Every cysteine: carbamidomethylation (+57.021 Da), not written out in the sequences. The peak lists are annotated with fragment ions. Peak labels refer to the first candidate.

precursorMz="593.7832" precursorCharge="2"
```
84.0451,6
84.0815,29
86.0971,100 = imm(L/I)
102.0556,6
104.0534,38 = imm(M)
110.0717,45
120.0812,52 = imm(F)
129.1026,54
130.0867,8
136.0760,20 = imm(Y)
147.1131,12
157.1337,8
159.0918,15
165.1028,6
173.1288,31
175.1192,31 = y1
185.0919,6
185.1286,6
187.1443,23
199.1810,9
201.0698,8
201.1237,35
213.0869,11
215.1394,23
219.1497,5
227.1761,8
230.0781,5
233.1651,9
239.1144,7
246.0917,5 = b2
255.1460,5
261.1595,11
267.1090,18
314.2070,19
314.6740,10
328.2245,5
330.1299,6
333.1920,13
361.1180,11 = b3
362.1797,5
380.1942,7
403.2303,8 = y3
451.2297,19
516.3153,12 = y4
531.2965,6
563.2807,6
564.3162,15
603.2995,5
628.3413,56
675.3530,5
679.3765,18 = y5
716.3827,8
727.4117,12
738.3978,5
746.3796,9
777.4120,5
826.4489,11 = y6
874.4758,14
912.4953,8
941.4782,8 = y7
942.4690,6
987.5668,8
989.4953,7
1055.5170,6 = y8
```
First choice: MNDFYILDR
Match probability: 99%
Species: Mus musculus

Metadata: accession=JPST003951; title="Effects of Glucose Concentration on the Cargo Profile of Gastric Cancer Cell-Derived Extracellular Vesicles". Sample origin: Mus musculus. EVs isolated from conditioned media of GAN-KP cells; proteins analysed by LC-MS/MS on a Q Exactive and searched against SwissProt Mus musculus. Recorded for this sample: strain: GAN-KP gastric cancer cells; material: extracellular vesicles from conditioned medium. Peptides were generated by digestion with trypsin. The spectra were recorded on Q Exactive.